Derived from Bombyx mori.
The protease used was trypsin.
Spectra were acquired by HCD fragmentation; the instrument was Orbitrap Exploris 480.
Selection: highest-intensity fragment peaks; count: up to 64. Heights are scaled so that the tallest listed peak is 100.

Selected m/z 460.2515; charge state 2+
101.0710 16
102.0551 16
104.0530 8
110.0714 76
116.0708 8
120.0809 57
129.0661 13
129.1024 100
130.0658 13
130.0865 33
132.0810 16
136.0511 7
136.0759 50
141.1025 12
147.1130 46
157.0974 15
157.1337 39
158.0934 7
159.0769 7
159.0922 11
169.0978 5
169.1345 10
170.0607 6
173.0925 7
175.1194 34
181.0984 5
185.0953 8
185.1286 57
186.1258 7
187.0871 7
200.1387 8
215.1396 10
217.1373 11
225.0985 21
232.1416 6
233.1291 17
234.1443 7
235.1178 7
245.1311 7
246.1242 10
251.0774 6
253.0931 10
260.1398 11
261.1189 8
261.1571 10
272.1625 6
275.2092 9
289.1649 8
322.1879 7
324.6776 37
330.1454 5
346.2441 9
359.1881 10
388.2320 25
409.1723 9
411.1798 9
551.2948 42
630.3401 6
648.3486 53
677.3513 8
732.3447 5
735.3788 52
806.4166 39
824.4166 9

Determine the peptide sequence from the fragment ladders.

The precursor appears at m/z 460.2515 with charge 2+; its neutral mass is 918.488 Da.

y ions read from the C-terminal end; the starting point is water plus a proton (19.018):
y1 175.1194: +156.1016 = R
y2 289.1649: +114.0455 = N
y3 388.2320: +99.0671 = V
y4 551.2948: +163.0628 = Y
y5 648.3486: +97.0538 = P
y6 735.3788: +87.0302 = S
y7 806.4166: +71.0378 = A
Between the last y ion and the whole peptide (MH+): 113.08 = L/I

Here is the b series, read from the N-terminus and starting from a proton (1.007):
b2 185.1286: +184.1213 = tentatively A + L/I, order unknown
b3 272.1625: +87.0339 = S

Match = IASPYVNR, mass (calc.) = 918.492 Da. The mass differences alone cannot distinguish L from I.

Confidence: 0.99
Fragment assignments: {"b2": 185.13, "y5": 648.35, "y6": 735.38, "imm(Y)": 136.08, "y4": 551.29, "y7": 806.42, "a2": 157.13, "y5^2+": 324.68, "y1": 175.12, "y3": 388.23, "y6-H2O^2+": 359.19, "y2": 289.16, "y1-NH3": 158.09, "b3": 272.16}